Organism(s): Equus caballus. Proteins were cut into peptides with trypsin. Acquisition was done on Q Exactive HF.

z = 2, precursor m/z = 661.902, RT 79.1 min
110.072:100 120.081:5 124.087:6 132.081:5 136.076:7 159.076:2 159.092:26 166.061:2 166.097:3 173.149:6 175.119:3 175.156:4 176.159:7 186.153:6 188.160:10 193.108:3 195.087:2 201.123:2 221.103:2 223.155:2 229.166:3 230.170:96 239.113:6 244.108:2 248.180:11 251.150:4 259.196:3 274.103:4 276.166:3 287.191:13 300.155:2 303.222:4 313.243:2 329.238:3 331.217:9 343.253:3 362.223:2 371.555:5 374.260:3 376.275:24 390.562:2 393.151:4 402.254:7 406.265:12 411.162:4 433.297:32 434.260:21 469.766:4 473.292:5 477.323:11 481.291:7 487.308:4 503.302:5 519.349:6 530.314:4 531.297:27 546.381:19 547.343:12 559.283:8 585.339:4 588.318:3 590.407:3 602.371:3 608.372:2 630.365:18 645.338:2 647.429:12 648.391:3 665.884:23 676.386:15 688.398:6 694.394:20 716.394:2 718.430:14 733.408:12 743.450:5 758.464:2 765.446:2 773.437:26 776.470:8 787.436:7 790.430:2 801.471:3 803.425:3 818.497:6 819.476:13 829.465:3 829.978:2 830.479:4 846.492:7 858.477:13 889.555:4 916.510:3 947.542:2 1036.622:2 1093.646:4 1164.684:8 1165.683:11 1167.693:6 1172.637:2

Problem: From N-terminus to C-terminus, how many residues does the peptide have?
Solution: A total of 8 residues.

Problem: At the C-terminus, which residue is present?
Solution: Lysine, symbol K.

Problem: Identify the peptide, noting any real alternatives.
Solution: (+229.16)-GFIEGLTK(+229.16) (99%)

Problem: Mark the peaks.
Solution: immonium F = 120.081; cleaved tag = 230.170; a1 = 259.196; b1 = 287.191; y1 = 376.275; a2 = 406.265; b2 = 434.260; y2 = 477.323; a3 = 519.349; b3 = 547.343; y3 = 590.407; y4 = 647.429; a4 = 648.391; b4 = 676.386; b5 = 733.408; y5-H2O = 758.464; y5 = 776.470; a6 = 818.497; b6 = 846.492; y6 = 889.555; b7 = 947.542; y7 = 1036.622

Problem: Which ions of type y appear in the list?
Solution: y1, y2, y3, y4, y5, y6 and y7.

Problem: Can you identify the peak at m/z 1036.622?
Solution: Identity of m/z 1036.622: y7 - the last 7 residues (FIEGLTK), charge 1+.